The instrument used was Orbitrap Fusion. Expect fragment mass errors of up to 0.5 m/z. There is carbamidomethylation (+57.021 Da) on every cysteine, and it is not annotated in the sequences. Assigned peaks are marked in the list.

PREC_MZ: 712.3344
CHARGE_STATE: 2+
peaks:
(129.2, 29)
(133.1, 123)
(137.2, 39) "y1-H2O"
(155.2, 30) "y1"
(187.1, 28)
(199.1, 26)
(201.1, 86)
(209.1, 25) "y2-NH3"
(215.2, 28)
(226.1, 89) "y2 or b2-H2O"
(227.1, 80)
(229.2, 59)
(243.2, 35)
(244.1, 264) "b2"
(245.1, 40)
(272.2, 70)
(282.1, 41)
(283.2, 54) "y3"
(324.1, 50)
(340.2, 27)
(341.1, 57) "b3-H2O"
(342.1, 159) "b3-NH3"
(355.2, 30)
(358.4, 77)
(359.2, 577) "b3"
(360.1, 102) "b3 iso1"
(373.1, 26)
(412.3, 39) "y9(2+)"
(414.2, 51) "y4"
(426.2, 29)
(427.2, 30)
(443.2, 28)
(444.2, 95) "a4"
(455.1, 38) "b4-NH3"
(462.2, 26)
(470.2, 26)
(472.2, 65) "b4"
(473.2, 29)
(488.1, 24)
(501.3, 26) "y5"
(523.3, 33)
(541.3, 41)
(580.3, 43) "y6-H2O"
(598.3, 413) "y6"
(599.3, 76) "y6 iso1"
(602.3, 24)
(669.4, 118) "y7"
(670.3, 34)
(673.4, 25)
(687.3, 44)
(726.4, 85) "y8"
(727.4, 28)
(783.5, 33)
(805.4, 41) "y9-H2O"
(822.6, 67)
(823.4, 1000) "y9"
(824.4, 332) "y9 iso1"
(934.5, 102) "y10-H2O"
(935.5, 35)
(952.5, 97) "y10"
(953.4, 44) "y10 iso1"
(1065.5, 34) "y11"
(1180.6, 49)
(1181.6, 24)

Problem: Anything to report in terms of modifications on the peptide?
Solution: Yes - a heavy SILAC label on K14.

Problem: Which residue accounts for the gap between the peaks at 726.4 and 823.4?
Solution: The separation is 97.0, consistent with proline (P) at residue mass 97.1.

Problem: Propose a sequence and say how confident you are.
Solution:
* DQDLEPGAPSMGAK[Label:13C(6)15N(2)], probability 0.99

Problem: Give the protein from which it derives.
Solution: Bifunctional glutamate/proline--tRNA ligase (EPRS1, P07814), residues 1464 to 1477.